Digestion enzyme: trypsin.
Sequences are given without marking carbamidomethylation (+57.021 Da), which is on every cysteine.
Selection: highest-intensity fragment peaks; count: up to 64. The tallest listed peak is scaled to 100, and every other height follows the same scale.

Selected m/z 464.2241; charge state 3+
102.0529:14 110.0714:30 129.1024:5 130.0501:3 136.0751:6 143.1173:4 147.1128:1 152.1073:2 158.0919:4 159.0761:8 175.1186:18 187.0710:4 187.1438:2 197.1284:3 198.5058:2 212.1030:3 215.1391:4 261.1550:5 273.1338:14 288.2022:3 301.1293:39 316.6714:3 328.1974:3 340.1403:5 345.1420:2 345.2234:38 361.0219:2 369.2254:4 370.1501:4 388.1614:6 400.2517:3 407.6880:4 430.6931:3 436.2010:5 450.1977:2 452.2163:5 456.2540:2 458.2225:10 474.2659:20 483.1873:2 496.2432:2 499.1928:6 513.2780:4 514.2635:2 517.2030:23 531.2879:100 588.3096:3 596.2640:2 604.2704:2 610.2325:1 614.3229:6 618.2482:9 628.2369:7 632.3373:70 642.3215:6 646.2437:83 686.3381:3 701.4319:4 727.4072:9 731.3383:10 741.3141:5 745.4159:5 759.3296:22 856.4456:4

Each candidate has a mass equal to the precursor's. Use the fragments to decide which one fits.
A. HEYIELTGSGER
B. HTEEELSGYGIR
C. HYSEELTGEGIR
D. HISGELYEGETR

Which one? C, HYSEELTGEGIR. Matched b and y fragment ions: 1 for A, 3 for B, 14 for C and 1 for D.

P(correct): 0.99
Annotation:
- 110.0714: imm(H)
- 136.0751: imm(Y)
- 158.0919: y1-NH3
- 159.0761: internal TG
- 175.1186: y1
- 187.0710: internal GE
- 187.1438: internal LT-CO
- 197.1284: internal LT-H2O
- 215.1391: internal LT
- 273.1338: a2
- 288.2022: y2
- 301.1293: b2
- 316.6714: y6++
- 328.1974: y3-NH3
- 345.1420: internal TGEG
- 345.2234: y3
- 370.1501: b3-H2O
- 388.1614: b3
- 430.6931: b7++
- 450.1977: b8-H2O++
- 456.2540: y4-H2O
- 458.2225: precursor-H2O+++
- 474.2659: y4
- 499.1928: b4-H2O
- 513.2780: y5-H2O
- 514.2635: y5-NH3
- 517.2030: b4
- 531.2879: y5
- 614.3229: y6-H2O
- 618.2482: a5
- 628.2369: b5-H2O
- 632.3373: y6
- 646.2437: b5
- 727.4072: y7-H2O
- 731.3383: a6
- 741.3141: b6-H2O
- 745.4159: y7
- 759.3296: b6
- 856.4456: y8-H2O